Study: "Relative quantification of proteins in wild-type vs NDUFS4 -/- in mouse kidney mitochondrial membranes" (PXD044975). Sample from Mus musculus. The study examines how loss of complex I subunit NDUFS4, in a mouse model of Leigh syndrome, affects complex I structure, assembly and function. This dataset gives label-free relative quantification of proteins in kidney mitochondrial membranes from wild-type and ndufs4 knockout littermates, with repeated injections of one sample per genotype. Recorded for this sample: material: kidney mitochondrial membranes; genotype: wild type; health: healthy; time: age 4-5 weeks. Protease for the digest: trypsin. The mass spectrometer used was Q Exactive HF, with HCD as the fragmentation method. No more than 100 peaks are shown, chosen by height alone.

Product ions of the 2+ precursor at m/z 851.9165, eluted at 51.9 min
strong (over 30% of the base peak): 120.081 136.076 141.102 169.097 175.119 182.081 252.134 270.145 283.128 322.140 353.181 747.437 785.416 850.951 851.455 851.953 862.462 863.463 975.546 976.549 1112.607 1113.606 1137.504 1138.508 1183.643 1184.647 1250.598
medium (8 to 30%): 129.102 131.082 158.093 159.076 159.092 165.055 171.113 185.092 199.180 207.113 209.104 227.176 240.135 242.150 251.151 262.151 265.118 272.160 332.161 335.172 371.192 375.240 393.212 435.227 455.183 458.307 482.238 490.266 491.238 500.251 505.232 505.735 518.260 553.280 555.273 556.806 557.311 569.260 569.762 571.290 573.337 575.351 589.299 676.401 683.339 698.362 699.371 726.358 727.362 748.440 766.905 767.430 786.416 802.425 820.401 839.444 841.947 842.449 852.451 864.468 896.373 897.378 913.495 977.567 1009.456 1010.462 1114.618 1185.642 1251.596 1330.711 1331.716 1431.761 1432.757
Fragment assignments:
- 182.08: y1 +Y
- 283.13: y2 +T
- 455.18: b3 +WMH
- 896.37: b7
- 1009.46: b8 +L
- 505.23: b8 2+
- 569.26: b9 2+ +Q
- 1250.60: b10 +I
- 265.12: y2-H2O
- 322.14: y3-H2O
- 435.23: y4-H2O
- 272.16: internal IGT
- 353.18: internal QEL-H2O
- 371.19: internal QEL
- 555.27: internal PSQEL
- 683.34: internal PSQELQ
- 136.08: imm(Y)
- 159.09: imm(W)
- 505.74: b8 2+ iso1
- 569.76: b9 2+ iso1
- 897.38: b7 iso1
- 1010.46: b8 iso1
- 1251.60: b10 iso1
Peptide: WMHPSQELQIIGTY (very high, 99%)
Modified residues: none
Monoisotopic mass: 1701.8185 Da
Precursor mass error: -0.0 ppm
Matched intensity: 24%
Measured neutral mass: 1701.818 Da
Cleavage: one end was not made by the enzyme